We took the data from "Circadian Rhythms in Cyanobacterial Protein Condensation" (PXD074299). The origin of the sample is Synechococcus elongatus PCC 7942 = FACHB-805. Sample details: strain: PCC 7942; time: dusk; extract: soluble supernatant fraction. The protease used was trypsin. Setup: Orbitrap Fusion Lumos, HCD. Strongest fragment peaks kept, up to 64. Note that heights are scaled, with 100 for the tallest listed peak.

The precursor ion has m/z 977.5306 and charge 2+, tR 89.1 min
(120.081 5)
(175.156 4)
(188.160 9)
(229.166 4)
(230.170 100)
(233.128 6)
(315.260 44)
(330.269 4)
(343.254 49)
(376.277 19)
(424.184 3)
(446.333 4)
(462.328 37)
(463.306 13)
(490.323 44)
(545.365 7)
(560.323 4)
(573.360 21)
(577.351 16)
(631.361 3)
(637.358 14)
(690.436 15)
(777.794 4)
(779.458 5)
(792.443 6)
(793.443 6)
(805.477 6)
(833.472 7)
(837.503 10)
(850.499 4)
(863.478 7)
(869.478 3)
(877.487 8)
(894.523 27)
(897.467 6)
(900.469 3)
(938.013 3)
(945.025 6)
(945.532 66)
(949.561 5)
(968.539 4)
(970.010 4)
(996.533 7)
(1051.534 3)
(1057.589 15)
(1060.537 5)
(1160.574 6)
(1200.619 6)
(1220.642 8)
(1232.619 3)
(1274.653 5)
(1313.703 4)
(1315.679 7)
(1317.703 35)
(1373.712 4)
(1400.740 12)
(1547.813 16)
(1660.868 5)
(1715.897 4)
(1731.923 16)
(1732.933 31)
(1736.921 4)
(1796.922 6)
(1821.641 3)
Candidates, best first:
  (tmt)-IFM(ox)PYYGFLNSK(tmt)	99%
Mods: a TMT 6/10/11-plex tag on the N-terminus, oxidation on M3 and a TMT 6/10/11-plex tag on K12
Molecular formula: C89[13C]8H142N16[15N]2O22S
Monoisotopic mass: 1953.0476 Da
Error: -0.5 ppm
Neutral mass: 1953.047 Da
Ions assigned: 120.081 is imm(F) | 230.170 is cleaved tag | 315.260 is a(1) | 343.254 is b(1) | 376.277 is y(1) | 424.184 is int PYY | 462.328 is a(2) | 463.306 is y(2) | 490.323 is b(2) | 560.323 is y(3)-NH3 | 573.360 is b(3)-CH4SO | 577.351 is y(3) | 637.358 is b(3) | 690.436 is y(4) | 833.472 is b(5)-CH4SO | 837.503 is y(5) | 869.478 is a(5) | 894.523 is y(6) | 897.467 is b(5) | 945.532 is parent-CH4SO²⁺ | 996.533 is b(6)-CH4SO | 1057.589 is y(7) | 1060.537 is b(6) | 1200.619 is b(8)-CH4SO | 1220.642 is y(8) | 1313.703 is b(9)-CH4SO | 1317.703 is y(9) | 1400.740 is y(10)-CH4SO | 1547.813 is y(11)-CH4SO